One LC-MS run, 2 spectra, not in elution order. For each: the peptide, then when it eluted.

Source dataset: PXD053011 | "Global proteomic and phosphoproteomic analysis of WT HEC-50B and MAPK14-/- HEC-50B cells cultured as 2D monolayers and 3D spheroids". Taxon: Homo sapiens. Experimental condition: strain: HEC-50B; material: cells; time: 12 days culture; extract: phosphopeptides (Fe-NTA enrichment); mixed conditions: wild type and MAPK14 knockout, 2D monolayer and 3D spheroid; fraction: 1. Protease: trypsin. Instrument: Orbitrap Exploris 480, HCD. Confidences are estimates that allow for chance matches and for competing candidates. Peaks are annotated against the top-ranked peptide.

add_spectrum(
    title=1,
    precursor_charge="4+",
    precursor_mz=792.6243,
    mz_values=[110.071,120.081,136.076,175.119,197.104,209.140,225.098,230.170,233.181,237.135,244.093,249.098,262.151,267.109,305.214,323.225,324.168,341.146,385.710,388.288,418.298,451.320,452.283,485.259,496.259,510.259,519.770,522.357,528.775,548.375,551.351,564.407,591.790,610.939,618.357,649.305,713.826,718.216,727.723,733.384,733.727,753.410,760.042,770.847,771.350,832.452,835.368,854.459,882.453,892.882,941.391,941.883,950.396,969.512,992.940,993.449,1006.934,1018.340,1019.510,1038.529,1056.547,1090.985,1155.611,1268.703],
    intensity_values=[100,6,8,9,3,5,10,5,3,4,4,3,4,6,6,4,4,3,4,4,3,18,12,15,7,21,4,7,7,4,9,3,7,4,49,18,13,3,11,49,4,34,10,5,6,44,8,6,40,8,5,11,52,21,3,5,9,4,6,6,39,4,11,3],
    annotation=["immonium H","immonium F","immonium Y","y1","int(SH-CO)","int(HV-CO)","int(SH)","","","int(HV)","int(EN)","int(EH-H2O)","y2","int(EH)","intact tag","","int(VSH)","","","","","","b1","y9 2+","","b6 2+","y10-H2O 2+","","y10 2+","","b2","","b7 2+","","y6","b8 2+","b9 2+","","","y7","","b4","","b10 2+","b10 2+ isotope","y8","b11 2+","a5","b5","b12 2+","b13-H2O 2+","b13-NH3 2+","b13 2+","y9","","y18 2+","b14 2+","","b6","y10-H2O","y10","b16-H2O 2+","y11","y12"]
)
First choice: [+304.2071]-FVSDEHYDENEDDLVSHVDGSVISR - secure, 99%
Eluted at 60.3 min

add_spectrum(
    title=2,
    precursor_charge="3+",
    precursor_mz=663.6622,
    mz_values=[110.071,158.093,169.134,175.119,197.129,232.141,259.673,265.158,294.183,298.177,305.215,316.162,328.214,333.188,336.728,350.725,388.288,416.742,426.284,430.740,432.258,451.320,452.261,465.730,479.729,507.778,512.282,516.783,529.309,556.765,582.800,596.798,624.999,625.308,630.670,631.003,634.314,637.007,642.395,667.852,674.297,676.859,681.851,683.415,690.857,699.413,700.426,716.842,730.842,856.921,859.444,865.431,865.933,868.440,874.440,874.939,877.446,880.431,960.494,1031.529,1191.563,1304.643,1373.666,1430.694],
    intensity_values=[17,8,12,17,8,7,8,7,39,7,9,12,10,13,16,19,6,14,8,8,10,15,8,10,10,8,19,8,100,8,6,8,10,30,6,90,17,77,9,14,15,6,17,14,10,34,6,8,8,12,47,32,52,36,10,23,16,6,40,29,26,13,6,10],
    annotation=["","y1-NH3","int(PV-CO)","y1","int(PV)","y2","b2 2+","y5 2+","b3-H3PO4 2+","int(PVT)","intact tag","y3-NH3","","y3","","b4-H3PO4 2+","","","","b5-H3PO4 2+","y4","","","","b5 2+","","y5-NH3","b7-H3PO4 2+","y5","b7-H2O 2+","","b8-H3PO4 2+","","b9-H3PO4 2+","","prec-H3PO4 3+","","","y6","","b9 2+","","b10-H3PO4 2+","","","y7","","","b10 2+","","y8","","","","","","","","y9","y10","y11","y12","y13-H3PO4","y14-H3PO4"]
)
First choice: [+304.2071]-RGS[+79.9663]LC[+57.0215]ATC[+57.0215]GLPVTGR - secure, 99%
Eluted at 45.1 min